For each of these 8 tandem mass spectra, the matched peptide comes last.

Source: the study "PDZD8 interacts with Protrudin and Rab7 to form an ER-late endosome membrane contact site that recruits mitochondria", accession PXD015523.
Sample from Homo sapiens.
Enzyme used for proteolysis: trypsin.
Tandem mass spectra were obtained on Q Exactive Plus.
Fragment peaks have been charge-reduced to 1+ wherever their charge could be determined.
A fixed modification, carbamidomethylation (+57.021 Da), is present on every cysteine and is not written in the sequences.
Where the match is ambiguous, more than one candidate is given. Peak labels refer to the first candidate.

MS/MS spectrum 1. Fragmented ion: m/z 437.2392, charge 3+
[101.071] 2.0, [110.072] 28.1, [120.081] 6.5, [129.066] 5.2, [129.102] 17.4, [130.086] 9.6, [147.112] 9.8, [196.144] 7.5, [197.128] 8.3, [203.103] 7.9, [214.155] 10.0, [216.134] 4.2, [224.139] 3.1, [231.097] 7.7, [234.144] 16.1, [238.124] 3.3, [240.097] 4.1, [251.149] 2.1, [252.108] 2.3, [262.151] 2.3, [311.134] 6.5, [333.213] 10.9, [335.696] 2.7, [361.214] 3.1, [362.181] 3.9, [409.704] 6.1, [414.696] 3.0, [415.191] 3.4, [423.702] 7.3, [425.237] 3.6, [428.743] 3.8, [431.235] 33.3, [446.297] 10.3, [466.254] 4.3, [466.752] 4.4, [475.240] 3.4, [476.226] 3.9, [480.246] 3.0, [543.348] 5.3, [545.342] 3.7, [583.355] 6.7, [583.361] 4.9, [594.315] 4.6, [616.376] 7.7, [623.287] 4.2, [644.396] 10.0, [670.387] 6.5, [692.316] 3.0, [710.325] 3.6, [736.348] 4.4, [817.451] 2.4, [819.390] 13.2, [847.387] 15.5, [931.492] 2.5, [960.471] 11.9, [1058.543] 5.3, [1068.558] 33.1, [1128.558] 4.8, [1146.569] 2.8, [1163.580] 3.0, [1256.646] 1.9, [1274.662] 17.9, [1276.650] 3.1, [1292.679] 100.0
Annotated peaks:
147.112 → y1 +K
234.144 → y2 +S
333.213 → y3 +V
446.297 → y4 +L
583.355 → y5 +H
670.387 → y6 +S
335.696 → y6^2
817.451 → y7 +F
931.492 → y8 +N
466.254 → y8^2
1068.558 → y9 +H
1163.580 → b10
129.102 → y1-18
130.086 → y1-17
216.134 → y2-18
224.139 → b2-18
362.181 → b3-17
475.240 → b4-18
476.226 → b4-17
238.124 → b4-18^2
623.287 → b5-17
710.325 → b6-17
847.387 → b7-17
423.702 → b7-18^2
960.471 → b8-17
480.246 → b8-18^2
1058.543 → b9-18
1146.569 → b10-17
101.071 → a1
214.155 → a2
431.235 → parent-18^3
251.149 → internal-IH
252.108 → internal-HN
110.072 → imm H
120.081 → imm F
466.752 → y8^2 iso1
Top hit: QIHNFSHLVSK (confident)
Mods: none
Bond coverage: 9 of 10

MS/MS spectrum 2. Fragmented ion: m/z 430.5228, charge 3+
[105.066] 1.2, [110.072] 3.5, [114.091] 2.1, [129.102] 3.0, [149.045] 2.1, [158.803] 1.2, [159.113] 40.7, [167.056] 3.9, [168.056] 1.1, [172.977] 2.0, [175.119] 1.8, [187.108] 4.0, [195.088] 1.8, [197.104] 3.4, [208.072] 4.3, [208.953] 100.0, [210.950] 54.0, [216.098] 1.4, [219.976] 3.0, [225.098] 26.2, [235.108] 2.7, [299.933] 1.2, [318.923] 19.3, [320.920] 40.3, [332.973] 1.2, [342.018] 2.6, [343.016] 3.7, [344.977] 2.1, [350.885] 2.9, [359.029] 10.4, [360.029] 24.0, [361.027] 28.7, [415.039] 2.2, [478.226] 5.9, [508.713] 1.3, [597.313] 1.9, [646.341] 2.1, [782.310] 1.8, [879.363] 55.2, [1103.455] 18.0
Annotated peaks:
175.119 → y1 +R
478.226 → y4 +SSE
782.310 → y7 +GSC
879.363 → y8 +P
508.713 → y9^2 +H
1103.455 → y10 +S
187.108 → b2 +SV
159.113 → a2
110.072 → imm H
Top hit: SVSHPGSCSSER (confident)
Mods: only the fixed ones
Bond coverage: 6 of 11

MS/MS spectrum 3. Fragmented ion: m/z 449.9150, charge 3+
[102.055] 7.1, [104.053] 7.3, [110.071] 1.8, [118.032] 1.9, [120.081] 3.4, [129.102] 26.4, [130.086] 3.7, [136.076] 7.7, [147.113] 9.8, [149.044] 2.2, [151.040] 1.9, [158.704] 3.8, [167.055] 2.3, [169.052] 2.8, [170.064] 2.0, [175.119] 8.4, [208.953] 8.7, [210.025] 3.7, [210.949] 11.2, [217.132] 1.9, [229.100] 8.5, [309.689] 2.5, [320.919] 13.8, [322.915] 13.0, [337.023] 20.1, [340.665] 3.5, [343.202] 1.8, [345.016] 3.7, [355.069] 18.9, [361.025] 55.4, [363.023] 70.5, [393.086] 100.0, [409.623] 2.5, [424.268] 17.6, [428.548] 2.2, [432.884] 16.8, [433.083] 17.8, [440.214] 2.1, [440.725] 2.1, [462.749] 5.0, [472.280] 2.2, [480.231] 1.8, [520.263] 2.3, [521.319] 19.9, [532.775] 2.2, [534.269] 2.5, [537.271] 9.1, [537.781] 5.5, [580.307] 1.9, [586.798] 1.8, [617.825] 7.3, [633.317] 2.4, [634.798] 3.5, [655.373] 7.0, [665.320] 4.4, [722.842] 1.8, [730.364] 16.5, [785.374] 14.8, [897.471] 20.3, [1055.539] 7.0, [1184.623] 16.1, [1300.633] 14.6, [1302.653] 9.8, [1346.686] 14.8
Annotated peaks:
175.119 → y1 +R
633.317 → y6
730.364 → y7 +P
424.268 → b4
521.319 → b5 +P
309.689 → b6^2 +P
104.053 → imm M
Top hit: ARPVPPPAMNAAR (fairly confident)
Mods: none
Bond coverage: 5 of 12

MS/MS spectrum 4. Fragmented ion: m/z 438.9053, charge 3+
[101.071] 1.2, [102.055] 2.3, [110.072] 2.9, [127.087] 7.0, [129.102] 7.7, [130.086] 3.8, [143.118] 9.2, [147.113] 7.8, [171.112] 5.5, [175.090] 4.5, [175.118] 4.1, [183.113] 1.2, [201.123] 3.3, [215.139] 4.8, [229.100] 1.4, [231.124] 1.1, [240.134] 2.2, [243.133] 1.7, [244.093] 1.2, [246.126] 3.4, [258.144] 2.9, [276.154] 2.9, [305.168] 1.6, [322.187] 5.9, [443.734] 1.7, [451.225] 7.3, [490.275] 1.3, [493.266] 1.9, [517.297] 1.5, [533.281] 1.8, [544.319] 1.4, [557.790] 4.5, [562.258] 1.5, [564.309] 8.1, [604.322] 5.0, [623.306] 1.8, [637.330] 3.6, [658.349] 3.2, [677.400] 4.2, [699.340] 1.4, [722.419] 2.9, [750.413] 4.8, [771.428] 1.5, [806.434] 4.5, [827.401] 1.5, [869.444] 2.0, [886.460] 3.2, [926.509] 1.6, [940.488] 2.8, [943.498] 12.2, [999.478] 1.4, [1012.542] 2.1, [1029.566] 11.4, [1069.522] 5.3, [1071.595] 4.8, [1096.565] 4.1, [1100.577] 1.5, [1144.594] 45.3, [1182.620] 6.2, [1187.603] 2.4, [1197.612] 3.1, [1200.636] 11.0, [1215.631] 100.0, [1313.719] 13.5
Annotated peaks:
147.113 → y1 +K
276.154 → y2 +E
517.297 → y4 +QL
1029.566 → y8
1144.594 → y9 +D
1215.631 → y10 +A
171.112 → b2 +VA
129.102 → y1-18
130.086 → y1-17
1012.542 → y8-17
1197.612 → y10-18
143.118 → a2
258.144 → a3
215.139 → internal-LE-28
243.133 → internal-LE
244.093 → internal-DQ
101.071 → imm Q
102.055 → imm E
Top hit: VADQLRDQLEK (confident)
Mods: none
Bond coverage: 6 of 10

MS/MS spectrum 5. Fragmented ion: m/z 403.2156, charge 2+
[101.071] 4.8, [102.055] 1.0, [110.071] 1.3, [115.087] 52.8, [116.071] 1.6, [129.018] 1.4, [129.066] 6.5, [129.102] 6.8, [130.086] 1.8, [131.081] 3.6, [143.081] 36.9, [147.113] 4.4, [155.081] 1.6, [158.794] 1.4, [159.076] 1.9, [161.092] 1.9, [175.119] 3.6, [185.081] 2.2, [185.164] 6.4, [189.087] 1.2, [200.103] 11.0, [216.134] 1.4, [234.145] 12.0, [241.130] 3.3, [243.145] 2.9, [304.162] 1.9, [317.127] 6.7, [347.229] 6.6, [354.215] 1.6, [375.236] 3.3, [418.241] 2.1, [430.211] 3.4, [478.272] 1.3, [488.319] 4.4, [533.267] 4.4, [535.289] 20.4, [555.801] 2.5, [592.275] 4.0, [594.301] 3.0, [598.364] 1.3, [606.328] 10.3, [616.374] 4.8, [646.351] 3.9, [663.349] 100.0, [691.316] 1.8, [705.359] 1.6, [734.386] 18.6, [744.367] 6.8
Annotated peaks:
147.113 → y1 +K
234.145 → y2 +S
347.229 → y3 +I
478.272 → y4 +M
535.289 → y5 +G
606.328 → y6 +A
663.349 → y7 +G
734.386 → y8 +A
143.081 → b2 +AA
200.103 → b3 +G
129.102 → y1-18
130.086 → y1-17
216.134 → y2-18
115.087 → a2
101.071 → internal-AG-28
129.066 → internal-AG
317.127 → internal-GAGM
Top hit: AAGAGMISK (confident)
Mods: none
Bond coverage: 8 of 8

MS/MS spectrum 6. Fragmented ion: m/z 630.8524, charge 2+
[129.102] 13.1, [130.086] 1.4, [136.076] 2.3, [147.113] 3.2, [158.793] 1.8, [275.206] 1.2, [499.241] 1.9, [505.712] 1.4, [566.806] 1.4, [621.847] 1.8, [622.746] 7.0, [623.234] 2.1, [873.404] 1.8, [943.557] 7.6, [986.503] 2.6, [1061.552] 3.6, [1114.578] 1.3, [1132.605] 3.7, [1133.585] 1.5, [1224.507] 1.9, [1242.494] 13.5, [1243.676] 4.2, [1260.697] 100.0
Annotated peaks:
147.113 → y1 +K
275.206 → y2 +K
1061.552 → y9
1132.605 → y10 +A
566.806 → y10^2
873.404 → b8
986.503 → b9 +L
1114.578 → b10 +K
129.102 → y1-18
130.086 → y1-17
621.847 → parent-18^2
1260.697 → parent
Top hit: KAMENIGELKK (fairly confident)
Mods: none
Bond coverage: 5 of 10

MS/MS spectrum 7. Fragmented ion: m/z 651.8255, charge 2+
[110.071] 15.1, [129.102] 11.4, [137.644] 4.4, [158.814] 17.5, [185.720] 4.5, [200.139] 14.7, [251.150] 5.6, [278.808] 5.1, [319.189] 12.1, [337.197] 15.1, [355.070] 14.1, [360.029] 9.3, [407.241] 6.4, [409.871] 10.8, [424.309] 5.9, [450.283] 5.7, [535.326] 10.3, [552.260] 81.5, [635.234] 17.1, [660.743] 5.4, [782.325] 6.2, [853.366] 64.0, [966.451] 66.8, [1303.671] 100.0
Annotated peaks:
782.325 → y6
853.366 → y7 +A
966.451 → y8 +L
552.260 → y9^2 +H
200.139 → b2 +AK
337.197 → b3 +H
450.283 → b4 +L
319.189 → b3-18
251.150 → internal-HL
110.071 → imm H
Top hit: AKHLAEEYGER (fairly confident)
Mods: none
Bond coverage: 4 of 10

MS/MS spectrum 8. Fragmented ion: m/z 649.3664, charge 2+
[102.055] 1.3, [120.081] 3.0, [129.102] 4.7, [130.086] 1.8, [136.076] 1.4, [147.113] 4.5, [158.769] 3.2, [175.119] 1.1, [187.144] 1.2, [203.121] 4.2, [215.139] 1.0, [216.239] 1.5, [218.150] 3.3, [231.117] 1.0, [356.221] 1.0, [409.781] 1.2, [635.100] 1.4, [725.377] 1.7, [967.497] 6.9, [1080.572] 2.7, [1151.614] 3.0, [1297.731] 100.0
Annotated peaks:
147.113 → y1 +K
218.150 → y2 +A
725.377 → b6
967.497 → b8 +LE
1080.572 → b9 +L
1151.614 → b10 +A
129.102 → y1-18
130.086 → y1-17
1297.731 → parent
102.055 → imm E
Top hit: [-17.0265]-QRWVTALELAK (fairly confident)
Mods: cyclisation to pyroglutamate on the N-terminus
Bond coverage: 4 of 10